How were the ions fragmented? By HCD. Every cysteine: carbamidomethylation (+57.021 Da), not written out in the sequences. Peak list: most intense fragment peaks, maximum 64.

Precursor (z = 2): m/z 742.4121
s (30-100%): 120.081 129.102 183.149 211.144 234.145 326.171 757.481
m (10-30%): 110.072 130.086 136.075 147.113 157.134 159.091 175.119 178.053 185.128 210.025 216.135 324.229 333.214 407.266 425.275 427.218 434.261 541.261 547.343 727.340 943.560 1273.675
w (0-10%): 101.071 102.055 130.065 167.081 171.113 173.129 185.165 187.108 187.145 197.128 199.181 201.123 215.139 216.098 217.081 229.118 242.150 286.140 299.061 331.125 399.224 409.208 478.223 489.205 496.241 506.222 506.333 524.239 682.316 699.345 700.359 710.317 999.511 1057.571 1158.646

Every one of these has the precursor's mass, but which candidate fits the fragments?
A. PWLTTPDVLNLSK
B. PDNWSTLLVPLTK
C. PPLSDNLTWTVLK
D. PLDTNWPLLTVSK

Option D.

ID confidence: almost certain, 99%
Fragment assignments: 129.102 = y1-H2O, 130.086 = y1-NH3, 147.113 = y1, 159.091 = Imm-W, 173.129 = internal TV-CO, 183.149 = a2, 187.108 = internal VS, 187.145 = internal LT-CO, 197.128 = internal LT-H2O, 201.123 = internal TV, 211.144 = b2, 215.139 = internal LT, 216.098 = internal TN, 216.135 = y2-H2O, 217.081 = internal DT, 229.118 = internal LD, 234.145 = y2, 324.229 = internal PLL, 326.171 = b3, 331.125 = internal DTN, 333.214 = y3, 399.224 = a4, 409.208 = b4-H2O, 425.275 = internal PLLT, 427.218 = b4, 434.261 = y4, 524.239 = b5-NH3, 541.261 = b5, 547.343 = y5, 699.345 = a6, 710.317 = b6-NH3, 727.340 = b6, 757.481 = y7, 943.560 = y8, 1158.646 = y10, 1273.675 = y11